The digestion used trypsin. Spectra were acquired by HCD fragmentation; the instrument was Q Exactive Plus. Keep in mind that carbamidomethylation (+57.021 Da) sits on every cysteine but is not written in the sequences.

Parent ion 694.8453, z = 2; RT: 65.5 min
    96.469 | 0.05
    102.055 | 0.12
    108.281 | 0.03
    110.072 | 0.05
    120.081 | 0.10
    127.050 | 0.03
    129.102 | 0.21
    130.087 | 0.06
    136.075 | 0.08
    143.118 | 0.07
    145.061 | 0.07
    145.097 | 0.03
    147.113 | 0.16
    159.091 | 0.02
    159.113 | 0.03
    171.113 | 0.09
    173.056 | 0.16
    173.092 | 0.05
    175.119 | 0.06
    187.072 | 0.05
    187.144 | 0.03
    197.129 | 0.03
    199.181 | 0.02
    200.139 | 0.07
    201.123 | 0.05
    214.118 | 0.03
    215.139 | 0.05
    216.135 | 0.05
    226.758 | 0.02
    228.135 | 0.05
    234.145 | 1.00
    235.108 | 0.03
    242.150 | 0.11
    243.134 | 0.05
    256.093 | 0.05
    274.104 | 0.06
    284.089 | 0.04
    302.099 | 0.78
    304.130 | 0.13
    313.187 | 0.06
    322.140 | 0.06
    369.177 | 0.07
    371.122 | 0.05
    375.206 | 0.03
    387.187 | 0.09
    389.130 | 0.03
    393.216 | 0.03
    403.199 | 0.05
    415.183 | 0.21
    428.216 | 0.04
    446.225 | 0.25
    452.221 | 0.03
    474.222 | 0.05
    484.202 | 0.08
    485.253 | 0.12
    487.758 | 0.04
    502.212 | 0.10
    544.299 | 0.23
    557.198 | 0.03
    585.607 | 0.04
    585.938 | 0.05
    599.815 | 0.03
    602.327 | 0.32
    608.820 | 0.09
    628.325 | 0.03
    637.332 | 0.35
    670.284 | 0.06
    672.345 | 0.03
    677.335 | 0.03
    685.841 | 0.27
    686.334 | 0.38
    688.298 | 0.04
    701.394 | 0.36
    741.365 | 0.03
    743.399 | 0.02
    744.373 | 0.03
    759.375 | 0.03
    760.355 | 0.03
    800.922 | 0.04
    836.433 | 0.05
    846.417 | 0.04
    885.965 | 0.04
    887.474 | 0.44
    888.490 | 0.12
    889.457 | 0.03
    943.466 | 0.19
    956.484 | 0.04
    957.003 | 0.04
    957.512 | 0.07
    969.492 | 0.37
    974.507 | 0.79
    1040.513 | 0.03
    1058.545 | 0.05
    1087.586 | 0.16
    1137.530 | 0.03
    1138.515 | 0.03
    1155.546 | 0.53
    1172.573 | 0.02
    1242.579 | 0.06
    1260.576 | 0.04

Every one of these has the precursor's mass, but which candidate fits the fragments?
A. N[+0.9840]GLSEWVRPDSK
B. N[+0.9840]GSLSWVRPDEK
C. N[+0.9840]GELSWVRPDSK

Candidate C, N[+0.9840]GELSWVRPDSK.

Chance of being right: 0.99
Assigned peaks:
y2 234.145
y8 974.507
b3 302.099
b10 1155.546
y7 887.474
precursor-NH3++ 686.334
y6 701.394
y11++ 637.332
y5 602.327
precursor-H2O++ 685.841
y4 446.225
y9++ 544.299
b4 415.183
y1-H2O 129.102
b8 943.466
y9 1087.586
b2 173.056
y1 147.113
immonium E 102.055
b5 502.212
y10++ 608.820
a4 387.187
b5-H2O 484.202
a2 145.061
a3 274.104
b6-H2O 670.284
y1-NH3 130.087
b11 1242.579
internal-LS 201.123
internal-EL 243.134
y2-H2O 216.135
internal-GE 187.072
a5 474.222
internal-EL-CO 215.139
y8++ 487.758
y4-H2O 428.216
b3-H2O 284.089
b6 688.298
b10-NH3 1138.515
b9 1040.513
b10-H2O 1137.530
y10-H2O++ 599.815
y11-H2O++ 628.325
immonium W 159.091